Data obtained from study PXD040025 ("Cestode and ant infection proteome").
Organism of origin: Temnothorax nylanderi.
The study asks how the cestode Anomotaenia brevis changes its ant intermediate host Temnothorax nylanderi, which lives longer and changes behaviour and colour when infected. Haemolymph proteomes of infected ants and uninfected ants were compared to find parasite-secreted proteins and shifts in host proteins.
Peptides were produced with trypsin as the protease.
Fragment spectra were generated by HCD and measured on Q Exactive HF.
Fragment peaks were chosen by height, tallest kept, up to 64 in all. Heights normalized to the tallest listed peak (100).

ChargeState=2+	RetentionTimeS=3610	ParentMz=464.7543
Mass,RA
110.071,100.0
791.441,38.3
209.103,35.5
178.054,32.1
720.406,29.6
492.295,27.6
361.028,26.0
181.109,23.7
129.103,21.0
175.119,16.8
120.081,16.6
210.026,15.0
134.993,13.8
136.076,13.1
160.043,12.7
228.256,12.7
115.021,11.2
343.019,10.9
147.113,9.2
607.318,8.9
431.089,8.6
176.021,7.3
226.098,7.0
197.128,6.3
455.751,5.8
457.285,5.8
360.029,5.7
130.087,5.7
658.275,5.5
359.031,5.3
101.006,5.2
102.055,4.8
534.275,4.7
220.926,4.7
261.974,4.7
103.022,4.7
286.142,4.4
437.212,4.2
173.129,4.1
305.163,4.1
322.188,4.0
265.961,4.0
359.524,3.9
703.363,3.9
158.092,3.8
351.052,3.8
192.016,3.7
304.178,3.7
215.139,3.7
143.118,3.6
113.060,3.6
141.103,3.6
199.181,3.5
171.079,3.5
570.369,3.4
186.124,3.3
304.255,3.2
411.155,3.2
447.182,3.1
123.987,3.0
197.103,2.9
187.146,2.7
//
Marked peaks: y1 at 175.119 | y4 at 492.295 | y6 at 720.406 | y7 at 791.441 | b2 at 209.103 | b3 at 322.188 | b4 at 437.212 | b6 at 607.318 | y1-NH3 at 158.092 | y2-NH3 at 305.163 | b3-H2O at 304.178 | a2 at 181.109 | precursor-H2O^2+ at 455.751 | int LDG at 286.142 | H immonium at 110.071 | F immonium at 120.081
Proposed sequence: HALDGLFR (high, 99%)
Modifications: none | Calculated mass: 927.4926 Da | Error: +1.5 ppm | Intensity explained: 50% | Bonds covered: 6 of 7 | Residues the ladder does not order: G5-L6